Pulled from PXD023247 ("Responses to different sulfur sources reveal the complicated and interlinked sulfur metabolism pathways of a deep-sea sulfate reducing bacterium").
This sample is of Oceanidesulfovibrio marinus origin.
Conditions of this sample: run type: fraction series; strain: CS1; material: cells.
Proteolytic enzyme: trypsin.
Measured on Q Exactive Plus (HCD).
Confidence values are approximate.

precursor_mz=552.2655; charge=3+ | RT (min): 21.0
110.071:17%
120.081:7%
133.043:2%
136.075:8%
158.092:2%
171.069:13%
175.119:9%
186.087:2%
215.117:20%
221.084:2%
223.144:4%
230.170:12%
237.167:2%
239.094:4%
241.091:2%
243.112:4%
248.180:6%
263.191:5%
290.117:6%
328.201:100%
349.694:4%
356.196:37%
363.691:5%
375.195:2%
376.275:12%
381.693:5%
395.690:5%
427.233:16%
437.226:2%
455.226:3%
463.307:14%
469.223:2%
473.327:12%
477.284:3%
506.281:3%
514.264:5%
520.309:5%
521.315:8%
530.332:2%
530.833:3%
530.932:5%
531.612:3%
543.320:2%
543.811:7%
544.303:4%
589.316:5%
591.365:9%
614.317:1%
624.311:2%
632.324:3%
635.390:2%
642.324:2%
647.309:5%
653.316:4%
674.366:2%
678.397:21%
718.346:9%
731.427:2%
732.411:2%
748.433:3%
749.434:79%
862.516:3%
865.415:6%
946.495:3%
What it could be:
1. (tmt)-EFM(ox)HFASEQQR 90%
Mods: a TMT 6/10/11-plex tag on the N-terminus and oxidation on M3
Molecular formula: C69[13C]4H108N19[15N]O22S
Calculated monoisotopic mass: 1653.7772 Da
Cleavages seen: 6 of 10
Protein: D-galactarate dehydratase (DQK91_14340, A0A6P1ZDD1)
Protein positions: 126-136
Species: Oceanidesulfovibrio marinus
Observed mass: 1653.775 Da
Order taken from the database: E1-F2, S7-Q10
Fragment matches:
175.119  y1
647.309  y5
718.346  y6
865.415  y7
506.281  b2
653.316  b3
395.690  b4^2
469.223  b5^2
158.092  y1-NH3
589.316  b3-CH4SO
530.932  parent-CH4SO^3
110.071  imm(H)
120.081  imm(F)
230.170  intact tag